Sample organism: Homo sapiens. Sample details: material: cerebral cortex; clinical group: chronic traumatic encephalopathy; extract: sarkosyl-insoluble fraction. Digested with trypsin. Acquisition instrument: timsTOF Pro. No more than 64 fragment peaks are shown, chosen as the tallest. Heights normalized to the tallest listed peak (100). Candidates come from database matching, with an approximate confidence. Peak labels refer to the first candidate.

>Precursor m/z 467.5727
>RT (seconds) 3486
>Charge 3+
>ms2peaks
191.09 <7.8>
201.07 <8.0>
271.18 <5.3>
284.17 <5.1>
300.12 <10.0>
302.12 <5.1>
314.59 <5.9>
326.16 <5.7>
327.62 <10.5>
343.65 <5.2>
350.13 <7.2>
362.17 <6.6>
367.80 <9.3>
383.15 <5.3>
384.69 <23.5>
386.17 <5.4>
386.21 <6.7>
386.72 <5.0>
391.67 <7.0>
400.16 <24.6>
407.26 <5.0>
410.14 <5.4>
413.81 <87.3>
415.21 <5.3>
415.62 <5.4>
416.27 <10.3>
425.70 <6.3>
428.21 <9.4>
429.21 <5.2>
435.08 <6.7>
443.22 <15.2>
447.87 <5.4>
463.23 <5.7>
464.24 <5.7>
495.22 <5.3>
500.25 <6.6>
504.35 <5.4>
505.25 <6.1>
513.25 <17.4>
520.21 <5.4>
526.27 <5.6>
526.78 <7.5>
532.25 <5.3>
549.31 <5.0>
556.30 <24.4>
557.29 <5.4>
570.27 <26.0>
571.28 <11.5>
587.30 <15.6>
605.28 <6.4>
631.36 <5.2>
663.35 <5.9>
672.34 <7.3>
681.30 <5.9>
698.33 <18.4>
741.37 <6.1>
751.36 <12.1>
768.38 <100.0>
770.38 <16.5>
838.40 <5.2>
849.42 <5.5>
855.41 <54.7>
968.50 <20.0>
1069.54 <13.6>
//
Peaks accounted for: 443.22 y3, 556.30 y4, 768.38 y6, 384.69 y6++, 855.41 y7, 428.21 y7++, 968.50 y8, 1069.54 y9, 751.36 y6-NH3, 838.40 y7-NH3, 526.27 y9-H2O++, 300.12 int SPD, 463.23 int PDLH
Candidates, best first: {"LSMTLSPDLHMR": 0.99}
Modifications: none; Elemental formula: C59H101N17O18S2; Bonds covered: 6 of 11; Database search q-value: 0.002; Source protein: Tubulin-specific chaperone D (TBCD, Q9BTW9); Protein's organism: Homo sapiens; Peptide ends: one end was not made by the enzyme